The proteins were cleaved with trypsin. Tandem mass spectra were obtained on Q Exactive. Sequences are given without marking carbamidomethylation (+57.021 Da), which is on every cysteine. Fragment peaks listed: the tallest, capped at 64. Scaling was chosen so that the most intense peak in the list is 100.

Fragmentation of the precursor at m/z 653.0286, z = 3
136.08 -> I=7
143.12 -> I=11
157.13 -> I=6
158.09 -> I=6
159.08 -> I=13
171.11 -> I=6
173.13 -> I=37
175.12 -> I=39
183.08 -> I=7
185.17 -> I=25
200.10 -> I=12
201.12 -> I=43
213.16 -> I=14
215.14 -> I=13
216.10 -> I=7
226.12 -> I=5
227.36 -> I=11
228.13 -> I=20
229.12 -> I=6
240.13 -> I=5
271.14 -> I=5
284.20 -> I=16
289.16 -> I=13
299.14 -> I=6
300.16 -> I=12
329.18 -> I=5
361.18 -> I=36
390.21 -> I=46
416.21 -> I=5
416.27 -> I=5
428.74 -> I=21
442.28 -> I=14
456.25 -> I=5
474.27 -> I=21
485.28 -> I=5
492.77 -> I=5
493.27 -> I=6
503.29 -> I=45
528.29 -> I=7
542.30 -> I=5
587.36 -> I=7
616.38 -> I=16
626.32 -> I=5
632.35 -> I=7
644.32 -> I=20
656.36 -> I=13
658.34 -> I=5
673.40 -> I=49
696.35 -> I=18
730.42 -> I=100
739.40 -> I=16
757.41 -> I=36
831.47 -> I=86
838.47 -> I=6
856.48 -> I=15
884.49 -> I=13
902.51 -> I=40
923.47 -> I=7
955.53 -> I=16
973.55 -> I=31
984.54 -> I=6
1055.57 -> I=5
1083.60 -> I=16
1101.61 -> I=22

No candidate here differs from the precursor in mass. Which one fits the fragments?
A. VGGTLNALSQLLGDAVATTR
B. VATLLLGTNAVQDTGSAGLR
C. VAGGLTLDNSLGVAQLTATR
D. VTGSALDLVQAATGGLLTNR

D. Number of matched b and y ions: 2 for A, 4 for B, 3 for C and 18 for D.

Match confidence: 99%
Peaks accounted for: 143.12 int(GL-CO); 158.09 y1-NH3; 159.08 int(TG); 171.11 int(GL); 173.13 a2; 175.12 y1; 185.17 int(LV-CO); 200.10 int(QA); 201.12 b2; 213.16 int(LV); 215.14 int(LT); 216.10 int(TN); 228.13 int(VQ); 229.12 int(LD); 240.13 b3-H2O; 271.14 int(QAA); 284.20 int(GLL); 289.16 y2; 300.16 int(ALD); 329.18 int(LTN); 390.21 y3; 416.21 b5; 456.25 int(DLVQ); 485.28 y4-H2O; 503.29 y4; 542.30 y11-H2O++; 616.38 y5; 626.32 b7-H2O; 644.32 b7; 673.40 y6; 730.42 y7; 739.40 b8-H2O; 757.41 b8; 831.47 y8; 838.47 b9-H2O; 856.48 b9; 884.49 y9-H2O; 902.51 y9; 955.53 y10-H2O; 973.55 y10; 984.54 b10; 1055.57 b11; 1083.60 y11-H2O; 1101.61 y11